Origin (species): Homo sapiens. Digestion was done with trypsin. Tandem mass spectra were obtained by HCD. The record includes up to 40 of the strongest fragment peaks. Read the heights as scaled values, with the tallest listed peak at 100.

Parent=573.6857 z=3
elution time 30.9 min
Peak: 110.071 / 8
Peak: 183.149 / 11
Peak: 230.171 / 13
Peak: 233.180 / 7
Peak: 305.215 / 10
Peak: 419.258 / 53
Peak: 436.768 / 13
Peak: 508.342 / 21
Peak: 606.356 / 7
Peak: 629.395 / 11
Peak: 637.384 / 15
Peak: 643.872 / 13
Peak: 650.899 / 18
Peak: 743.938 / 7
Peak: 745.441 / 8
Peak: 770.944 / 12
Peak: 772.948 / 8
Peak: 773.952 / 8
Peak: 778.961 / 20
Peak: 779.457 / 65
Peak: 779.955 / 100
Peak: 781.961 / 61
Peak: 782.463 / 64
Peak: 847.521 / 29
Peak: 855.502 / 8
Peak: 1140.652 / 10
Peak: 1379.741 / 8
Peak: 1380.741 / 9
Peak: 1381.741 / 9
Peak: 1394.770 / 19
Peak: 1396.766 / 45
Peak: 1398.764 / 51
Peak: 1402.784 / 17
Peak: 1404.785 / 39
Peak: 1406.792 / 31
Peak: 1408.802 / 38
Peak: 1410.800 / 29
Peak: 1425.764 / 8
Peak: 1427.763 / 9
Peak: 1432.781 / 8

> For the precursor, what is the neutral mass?
Result 1718.035 Da; calc: (m/z − 1.00728) × 3.

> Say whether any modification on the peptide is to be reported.
Yes, it bears a TMTpro tag on the N-terminus and a TMTpro tag on K10.

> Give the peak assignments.
y2 508.34
y3 637.38
y5 847.52
y9^2 650.90
b1 419.26
b3 629.40
b5^2 436.77
b8^2 606.36
b5-NH3 855.50
whole tag 305.22

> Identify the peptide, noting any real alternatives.
[TMTpro]-NPISRPLEGK[TMTpro], probability 0.99

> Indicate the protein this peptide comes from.
Nucleolar protein 8 (NOL8, Q76FK4), residues 670 to 679.

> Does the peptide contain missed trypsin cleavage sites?
Zero.

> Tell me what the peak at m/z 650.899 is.
Identity of m/z 650.899: y9^2 - the last 9 residues (PISRPLEGK), charge 2+.

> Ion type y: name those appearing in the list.
y2, y3, y5 and y9.